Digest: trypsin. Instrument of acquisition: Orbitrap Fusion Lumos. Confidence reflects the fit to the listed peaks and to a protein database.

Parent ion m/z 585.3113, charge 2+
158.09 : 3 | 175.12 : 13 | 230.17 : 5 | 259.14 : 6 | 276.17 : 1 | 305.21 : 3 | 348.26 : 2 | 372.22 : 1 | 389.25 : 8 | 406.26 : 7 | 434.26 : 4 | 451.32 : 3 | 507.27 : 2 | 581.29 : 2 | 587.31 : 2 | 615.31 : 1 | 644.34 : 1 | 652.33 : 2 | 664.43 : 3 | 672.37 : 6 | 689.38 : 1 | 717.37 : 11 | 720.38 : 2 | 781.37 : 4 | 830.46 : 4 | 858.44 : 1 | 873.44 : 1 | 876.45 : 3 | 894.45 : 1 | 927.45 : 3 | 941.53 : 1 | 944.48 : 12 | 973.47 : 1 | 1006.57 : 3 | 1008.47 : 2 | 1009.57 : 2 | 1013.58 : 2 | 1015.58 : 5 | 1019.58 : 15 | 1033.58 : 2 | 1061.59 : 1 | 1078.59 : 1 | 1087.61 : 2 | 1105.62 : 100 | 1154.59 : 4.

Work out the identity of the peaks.
175.12 (y1), 276.17 (y2), 389.25 (y3), 434.26 (b1), 581.29 (b2), 652.33 (b3), 781.37 (b4), 894.45 (b5), 158.09 (y1-NH3), 259.14 (y2-NH3), 372.22 (y3-NH3), 672.37 (y6-CH4SO), 717.37 (b4-CH4SO), 830.46 (b5-CH4SO), 406.26 (a1), 305.21 (tag ion)

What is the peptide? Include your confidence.
(tmtpro)-EM(ox)AELTR
Confidence in the match: firm
Other possibilities: n/a

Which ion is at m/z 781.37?
m/z 781.37 = b4; the first 4 residues (EMAE), charge 1+.

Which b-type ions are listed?
b1, b2, b3, b4 and b5.

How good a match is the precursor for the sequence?
The theoretical m/z is 585.3114, which gives an error of -0.2 ppm.

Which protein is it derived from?
Spectrin beta chain, non-erythrocytic 1 (Sptbn1, Q62261), residues 833 to 839 (shared; other genes: 1).